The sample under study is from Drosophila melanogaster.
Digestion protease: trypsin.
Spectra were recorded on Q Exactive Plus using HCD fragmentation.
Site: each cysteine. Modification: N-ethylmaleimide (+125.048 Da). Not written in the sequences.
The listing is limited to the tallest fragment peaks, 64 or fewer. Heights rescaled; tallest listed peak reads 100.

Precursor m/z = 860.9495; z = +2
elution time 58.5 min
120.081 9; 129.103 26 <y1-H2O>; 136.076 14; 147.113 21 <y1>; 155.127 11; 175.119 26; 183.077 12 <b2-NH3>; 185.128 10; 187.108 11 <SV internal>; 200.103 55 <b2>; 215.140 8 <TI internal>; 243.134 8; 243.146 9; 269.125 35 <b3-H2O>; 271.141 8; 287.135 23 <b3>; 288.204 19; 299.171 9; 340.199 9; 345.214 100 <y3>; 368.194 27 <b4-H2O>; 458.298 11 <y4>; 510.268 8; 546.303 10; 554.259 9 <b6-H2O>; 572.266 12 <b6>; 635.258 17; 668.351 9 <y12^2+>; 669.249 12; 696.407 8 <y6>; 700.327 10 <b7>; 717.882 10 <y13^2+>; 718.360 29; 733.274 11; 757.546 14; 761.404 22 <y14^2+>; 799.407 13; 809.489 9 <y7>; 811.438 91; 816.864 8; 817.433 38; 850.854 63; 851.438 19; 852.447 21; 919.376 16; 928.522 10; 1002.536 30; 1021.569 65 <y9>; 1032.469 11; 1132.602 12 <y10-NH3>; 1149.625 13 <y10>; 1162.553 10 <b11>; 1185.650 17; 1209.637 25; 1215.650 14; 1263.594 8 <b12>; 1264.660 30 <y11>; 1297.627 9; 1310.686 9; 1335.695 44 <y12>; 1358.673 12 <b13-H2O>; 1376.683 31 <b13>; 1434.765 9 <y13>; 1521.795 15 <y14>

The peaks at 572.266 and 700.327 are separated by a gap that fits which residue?
The match is glutamine (Q): gap 128.061, residue mass 128.059.

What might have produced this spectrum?
AQSVADQPDLHTIPTK
Reliability: 0.99

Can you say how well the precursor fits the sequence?
m/z (calc) = 860.9469; error = +3.1 ppm.

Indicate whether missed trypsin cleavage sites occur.
Zero missed sites.